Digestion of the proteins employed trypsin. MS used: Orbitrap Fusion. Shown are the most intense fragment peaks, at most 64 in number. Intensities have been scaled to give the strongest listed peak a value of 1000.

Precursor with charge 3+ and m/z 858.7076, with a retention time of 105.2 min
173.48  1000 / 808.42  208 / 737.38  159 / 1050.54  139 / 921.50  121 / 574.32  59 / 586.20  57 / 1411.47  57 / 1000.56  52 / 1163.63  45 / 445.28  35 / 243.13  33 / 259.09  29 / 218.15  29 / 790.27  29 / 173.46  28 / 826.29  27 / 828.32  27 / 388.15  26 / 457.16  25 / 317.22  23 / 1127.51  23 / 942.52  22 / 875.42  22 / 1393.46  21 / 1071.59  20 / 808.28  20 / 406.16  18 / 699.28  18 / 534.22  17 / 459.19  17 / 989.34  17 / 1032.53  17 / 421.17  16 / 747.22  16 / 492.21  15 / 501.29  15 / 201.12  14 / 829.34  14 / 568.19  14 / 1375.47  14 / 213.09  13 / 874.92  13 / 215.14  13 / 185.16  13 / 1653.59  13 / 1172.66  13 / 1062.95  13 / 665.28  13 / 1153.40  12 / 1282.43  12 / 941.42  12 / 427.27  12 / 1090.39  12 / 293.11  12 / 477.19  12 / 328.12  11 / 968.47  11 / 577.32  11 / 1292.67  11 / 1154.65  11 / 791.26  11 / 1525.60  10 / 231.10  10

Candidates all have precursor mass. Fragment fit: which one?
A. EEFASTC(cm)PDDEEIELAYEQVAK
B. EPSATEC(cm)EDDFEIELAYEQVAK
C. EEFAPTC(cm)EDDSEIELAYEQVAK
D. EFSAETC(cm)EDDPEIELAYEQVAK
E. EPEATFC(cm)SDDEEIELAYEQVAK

Option A. Count the b and y ions that match: 20 for A, 13 for B, 16 for C, 16 for D and 14 for E.

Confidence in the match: 99%
Identified fragments: 201.12: y2-NH3, 213.09: int(PD), 215.14: int(EI-CO), 218.15: y2, 231.10: a2, 243.13: int(EI), 259.09: b2, 293.11: int(YE), 317.22: y3, 328.12: int(PDD), 388.15: b3-H2O, 406.16: b3, 421.17: int(YEQ), 427.27: y4-H2O, 445.28: y4, 457.16: int(PDDE), 459.19: b4-H2O, 477.19: b4, 492.21: int(AYEQ), 574.32: y5, 586.20: int(PDDEE), 665.28: b6, 699.28: int(PDDEEI), 737.38: y6, 808.28: b7-H2O, 808.42: y7, 826.29: b7, 874.92: y15 2+, 875.42: y15 2+ iso1, 921.50: y8, 1032.53: y9-H2O, 1050.54: y9, 1153.40: b10, 1163.63: y10, 1282.43: b11, 1292.67: y11, 1393.46: b12-H2O, 1411.47: b12, 1653.59: b14